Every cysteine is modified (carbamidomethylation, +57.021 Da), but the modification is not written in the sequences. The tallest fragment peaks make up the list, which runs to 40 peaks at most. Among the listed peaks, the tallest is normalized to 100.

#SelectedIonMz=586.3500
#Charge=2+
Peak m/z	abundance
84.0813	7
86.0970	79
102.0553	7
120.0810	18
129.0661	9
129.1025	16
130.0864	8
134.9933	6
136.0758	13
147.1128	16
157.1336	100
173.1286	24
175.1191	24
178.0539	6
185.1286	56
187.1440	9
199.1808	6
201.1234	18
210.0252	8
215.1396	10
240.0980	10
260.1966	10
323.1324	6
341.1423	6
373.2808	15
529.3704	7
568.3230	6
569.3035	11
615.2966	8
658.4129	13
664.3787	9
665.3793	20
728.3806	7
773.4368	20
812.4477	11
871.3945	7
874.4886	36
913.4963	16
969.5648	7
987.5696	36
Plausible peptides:
1. AILTDEGVLIK: 99%
Mods: none; Molecular formula: C53H94N12O17; Error: -0.5 ppm; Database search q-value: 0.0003; Observed mass: 1170.685 Da; Order taken from the database: A1-I2, G7-V8
Peaks accounted for: 84.0813 = K-NH3 immonium, 86.0970 = L/I immonium, 102.0553 = E immonium, 129.1025 = y1-H2O, 130.0864 = y1-NH3, 147.1128 = y1, 157.1336 = a2, 185.1286 = b2, 187.1440 = internal LT-CO, 215.1396 = internal LT, 260.1966 = y2, 373.2808 = y3, 529.3704 = y5, 658.4129 = y6, 773.4368 = y7, 874.4886 = y8, 969.5648 = y9-H2O, 987.5696 = y9

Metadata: Species listed for the study: Chlamydomonas reinhardtii and Saccharomyces cerevisiae. The study asks how the ER membrane protein Ema19 affects the fate of mitochondrial precursor proteins that fail to be imported in yeast. Experimental condition: material: cell lysate; medium: full medium with 2% glucose; extract: GFP-Trap co-immunoprecipitation, on-bead tryptic digest. The digest was prepared with trypsin. Instrument of acquisition: Q Exactive HF. Charge deconvolution was applied to those fragments whose charge was readable.